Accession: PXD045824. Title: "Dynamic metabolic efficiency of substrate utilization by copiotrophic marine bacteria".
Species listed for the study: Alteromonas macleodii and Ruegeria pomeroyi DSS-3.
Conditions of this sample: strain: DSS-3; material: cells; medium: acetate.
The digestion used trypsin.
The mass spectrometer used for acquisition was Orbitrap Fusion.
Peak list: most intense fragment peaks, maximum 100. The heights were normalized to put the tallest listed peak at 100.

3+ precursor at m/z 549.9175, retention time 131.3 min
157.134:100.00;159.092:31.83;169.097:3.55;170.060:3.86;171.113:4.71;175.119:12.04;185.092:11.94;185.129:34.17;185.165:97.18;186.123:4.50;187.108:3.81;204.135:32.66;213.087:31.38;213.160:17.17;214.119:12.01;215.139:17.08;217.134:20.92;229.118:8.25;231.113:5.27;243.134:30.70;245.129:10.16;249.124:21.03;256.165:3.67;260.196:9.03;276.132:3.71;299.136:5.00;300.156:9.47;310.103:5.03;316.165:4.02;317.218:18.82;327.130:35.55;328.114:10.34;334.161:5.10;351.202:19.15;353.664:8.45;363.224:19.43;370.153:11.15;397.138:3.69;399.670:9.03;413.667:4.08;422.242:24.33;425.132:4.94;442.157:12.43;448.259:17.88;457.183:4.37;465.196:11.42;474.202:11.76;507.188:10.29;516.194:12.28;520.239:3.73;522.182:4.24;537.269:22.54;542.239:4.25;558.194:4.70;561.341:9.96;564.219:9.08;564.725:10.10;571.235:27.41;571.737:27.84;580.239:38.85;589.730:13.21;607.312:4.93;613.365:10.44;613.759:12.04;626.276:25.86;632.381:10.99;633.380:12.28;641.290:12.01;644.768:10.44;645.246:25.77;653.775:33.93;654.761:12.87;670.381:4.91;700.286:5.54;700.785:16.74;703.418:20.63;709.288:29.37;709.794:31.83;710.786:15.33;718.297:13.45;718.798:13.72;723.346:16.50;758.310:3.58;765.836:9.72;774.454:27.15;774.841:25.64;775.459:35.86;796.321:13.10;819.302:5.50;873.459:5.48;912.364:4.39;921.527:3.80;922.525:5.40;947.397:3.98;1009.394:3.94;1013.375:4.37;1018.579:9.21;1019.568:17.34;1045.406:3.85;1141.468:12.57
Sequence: no confident match
Neutral mass: 1646.731 Da